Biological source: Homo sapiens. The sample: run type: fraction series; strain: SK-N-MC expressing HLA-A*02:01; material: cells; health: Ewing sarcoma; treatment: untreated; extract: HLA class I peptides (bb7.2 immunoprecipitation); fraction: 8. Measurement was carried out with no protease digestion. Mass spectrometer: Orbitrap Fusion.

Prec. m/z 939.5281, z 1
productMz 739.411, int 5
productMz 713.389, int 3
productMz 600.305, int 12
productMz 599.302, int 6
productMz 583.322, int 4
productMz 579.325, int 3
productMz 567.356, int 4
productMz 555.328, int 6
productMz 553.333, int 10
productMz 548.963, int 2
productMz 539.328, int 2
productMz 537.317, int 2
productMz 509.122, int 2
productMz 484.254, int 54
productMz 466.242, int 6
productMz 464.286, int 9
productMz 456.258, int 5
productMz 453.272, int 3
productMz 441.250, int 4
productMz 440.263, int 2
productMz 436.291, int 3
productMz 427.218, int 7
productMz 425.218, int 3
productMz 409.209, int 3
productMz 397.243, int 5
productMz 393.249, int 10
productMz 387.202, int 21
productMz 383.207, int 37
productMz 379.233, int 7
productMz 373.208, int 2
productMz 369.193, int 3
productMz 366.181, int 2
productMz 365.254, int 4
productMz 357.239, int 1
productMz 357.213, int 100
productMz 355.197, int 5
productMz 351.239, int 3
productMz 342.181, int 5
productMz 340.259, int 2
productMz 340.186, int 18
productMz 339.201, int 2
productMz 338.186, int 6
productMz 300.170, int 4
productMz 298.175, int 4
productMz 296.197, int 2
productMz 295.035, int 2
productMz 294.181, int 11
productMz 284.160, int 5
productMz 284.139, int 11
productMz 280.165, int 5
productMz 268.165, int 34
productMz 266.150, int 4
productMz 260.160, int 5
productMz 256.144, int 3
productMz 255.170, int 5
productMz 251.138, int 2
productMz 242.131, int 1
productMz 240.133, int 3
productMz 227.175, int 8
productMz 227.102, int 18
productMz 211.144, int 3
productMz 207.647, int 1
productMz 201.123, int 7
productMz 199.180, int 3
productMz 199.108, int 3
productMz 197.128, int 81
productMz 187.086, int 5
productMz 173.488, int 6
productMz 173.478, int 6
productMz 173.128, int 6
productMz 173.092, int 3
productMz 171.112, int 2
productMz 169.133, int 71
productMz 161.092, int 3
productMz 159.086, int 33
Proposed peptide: SLWPVPVAA, 99%
Modifications: none | Elemental formula: C46H70N10O11 | Calculated mass: 938.5226 Da | Precursor error: -1.8 ppm | Share of listed intensity explained: 45% | Source protein: Tetratricopeptide repeat protein 28 (TTC28, Q96AY4) | Protein positions: 1656-1664 | Order not shown by the fragments: S1-L2
What each peak is:
mz,ion
161.092,y2
173.128,a2
201.123,b2
260.160,y3
268.165,internal PVA
294.181,internal PVP
296.197,internal VPV
339.201,y4-H2O
357.213,y4
383.207,internal WPV
387.202,b3
393.249,internal PVPV
456.258,a4
464.286,internal PVPVA
466.242,b4-H2O
484.254,b4
553.333,y6
555.328,a5
583.322,b5
739.411,y7